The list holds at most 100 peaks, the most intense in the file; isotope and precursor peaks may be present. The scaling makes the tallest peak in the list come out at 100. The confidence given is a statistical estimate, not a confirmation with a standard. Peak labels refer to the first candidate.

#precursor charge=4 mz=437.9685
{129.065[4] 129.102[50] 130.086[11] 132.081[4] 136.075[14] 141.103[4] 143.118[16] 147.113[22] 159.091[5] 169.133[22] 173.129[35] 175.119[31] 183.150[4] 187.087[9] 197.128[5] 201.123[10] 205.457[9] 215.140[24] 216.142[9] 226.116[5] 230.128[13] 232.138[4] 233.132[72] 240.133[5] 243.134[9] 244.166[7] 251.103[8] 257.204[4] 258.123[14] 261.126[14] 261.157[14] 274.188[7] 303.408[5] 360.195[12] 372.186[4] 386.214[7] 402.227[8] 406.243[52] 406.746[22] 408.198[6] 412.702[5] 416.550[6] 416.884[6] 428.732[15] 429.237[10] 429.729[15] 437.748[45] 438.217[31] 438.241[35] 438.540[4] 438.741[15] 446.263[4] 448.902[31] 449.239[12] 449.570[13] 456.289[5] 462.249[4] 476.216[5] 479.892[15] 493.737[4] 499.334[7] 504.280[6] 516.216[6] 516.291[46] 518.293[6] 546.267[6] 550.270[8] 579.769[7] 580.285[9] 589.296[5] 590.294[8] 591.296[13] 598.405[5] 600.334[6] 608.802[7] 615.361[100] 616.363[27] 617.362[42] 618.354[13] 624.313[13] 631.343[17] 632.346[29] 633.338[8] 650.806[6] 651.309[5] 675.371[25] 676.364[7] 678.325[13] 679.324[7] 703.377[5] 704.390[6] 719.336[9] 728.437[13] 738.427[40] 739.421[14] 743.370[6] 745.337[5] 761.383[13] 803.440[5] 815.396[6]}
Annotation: 175.119 is y1; 408.198 is y6(2+); 462.249 is y3; 479.892 is y13(3+); 579.769 is y10(2+); 591.296 is y4; 650.806 is y12(2+); 651.309 is y12(2+) M+1; 678.325 is y5; 679.324 is y5 M+1; 719.336 is y13(2+); 815.396 is y6
Proposed peptides:
#1 TPIHAAATNGHSEC(+71.04)LR	0.40
Measured neutral mass: 1747.845 Da

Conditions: This sample is of Homo sapiens origin. Digestion was done with trypsin. Note that the data were acquired on Q Exactive HF with HCD fragmentation.